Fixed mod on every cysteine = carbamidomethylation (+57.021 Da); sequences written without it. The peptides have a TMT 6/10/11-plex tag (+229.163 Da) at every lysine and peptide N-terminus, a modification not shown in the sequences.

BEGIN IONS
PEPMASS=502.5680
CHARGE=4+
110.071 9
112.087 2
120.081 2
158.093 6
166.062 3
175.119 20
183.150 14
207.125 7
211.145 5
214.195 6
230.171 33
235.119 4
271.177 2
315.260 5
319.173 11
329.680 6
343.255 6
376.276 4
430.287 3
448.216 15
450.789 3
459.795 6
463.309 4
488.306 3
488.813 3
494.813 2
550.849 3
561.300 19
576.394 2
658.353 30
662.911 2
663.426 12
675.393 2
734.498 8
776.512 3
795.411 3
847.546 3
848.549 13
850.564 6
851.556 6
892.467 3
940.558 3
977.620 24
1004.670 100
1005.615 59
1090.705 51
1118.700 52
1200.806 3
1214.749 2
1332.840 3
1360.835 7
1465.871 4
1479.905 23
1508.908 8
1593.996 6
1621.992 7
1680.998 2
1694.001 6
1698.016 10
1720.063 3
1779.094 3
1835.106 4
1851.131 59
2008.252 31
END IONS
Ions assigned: 175.119 y1 +R; 1200.806 b5; 1360.835 b6 +C; 1720.063 b9 +FLV; 158.093 y1-NH3; 271.177 y2-NH3; 1332.840 a6; 112.087 imm. R-NH3; 120.081 imm. F; 230.171 cleaved tag
Hits:
#1 AKGKQCFLVLR (confidence 0.90)
PTMs: only the fixed ones | Formula: C83[13C]12H162N21[15N]3O20S | Calculated mass: 2006.2432 Da | Matched intensity: 11% | Bond coverage: 4 of 10 | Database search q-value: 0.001 | Organism: Homo sapiens | Order not shown by the fragments: A1-Q5, F7-V9

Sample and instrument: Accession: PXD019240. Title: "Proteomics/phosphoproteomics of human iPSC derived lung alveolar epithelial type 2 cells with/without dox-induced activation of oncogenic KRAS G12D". The sample analysed here came from Homo sapiens. Conditions of this sample: strain: iPSC line with NKX2-1 GFP and SFTPC tdTomato reporters; material: iPSC-derived alveolar epithelial type 2 cells; genotype: doxycycline-inducible KRAS G12D in AAVS1; extract: whole proteome; tmt mix: doxycycline vs vehicle. The proteins were cleaved with trypsin. Instrument used: Q Exactive HF-X. Where isotope peaks gave a fragment's charge, it was converted to its singly charged m/z.